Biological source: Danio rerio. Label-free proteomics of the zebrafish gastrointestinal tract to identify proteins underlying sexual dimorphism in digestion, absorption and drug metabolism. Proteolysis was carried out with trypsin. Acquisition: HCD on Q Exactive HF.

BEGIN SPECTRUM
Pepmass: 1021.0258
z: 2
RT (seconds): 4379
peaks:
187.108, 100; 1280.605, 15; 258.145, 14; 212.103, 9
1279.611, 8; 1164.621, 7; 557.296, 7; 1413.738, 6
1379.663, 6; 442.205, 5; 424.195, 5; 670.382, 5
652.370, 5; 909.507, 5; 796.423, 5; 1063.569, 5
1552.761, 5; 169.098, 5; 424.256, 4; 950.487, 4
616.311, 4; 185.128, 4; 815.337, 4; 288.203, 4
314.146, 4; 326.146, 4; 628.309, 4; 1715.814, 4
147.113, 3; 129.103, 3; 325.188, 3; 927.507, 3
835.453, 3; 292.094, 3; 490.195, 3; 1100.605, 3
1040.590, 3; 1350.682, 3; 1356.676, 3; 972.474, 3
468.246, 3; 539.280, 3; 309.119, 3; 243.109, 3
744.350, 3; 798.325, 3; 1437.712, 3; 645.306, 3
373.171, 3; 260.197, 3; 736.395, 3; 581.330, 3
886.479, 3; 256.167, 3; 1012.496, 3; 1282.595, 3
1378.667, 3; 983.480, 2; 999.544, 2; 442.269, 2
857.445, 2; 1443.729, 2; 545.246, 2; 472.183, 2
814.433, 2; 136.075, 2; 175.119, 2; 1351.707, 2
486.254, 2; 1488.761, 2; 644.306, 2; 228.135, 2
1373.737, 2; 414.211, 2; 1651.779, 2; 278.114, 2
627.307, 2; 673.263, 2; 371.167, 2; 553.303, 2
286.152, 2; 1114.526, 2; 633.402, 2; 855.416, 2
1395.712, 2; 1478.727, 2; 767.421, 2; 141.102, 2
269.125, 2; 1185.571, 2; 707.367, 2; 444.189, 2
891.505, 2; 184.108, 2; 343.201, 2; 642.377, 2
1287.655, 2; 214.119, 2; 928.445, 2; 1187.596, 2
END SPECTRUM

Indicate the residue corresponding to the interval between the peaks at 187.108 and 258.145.
The match is alanine (A): gap 71.037, residue mass 71.037.

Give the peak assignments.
{"187.108": "y2 +PA", "258.145": "y3 +A", "628.309": "y9", "1114.526": "y13", "185.128": "b2 +AL", "256.167": "b3 +A", "343.201": "b4 +S", "442.269": "b5 +V", "557.296": "b6 +D", "670.382": "b7 +I", "814.433": "b9 +GS", "927.507": "b10 +L", "1040.590": "b11 +I", "1413.738": "b14 +C[Carbamidomethyl]NV", "169.098": "y2-H2O", "325.188": "b4-H2O", "424.256": "b5-H2O", "539.280": "b6-H2O", "652.370": "b7-H2O", "796.423": "b9-H2O", "909.507": "b10-H2O", "1395.712": "b14-H2O", "1012.496": "parent-NH3²⁺", "214.119": "int NV", "228.135": "int VGA", "243.109": "int GAGG", "373.171": "int ASVD"}

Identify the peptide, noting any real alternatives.
  ALASVDIGSLIC[Carbamidomethyl]NVGAGGGAAPA [0.99]

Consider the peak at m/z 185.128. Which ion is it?
The identity of the m/z 185.128 peak is b2: the first 2 residues (AL), charge 1+.

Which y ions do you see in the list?
y2, y3, y9 and y13.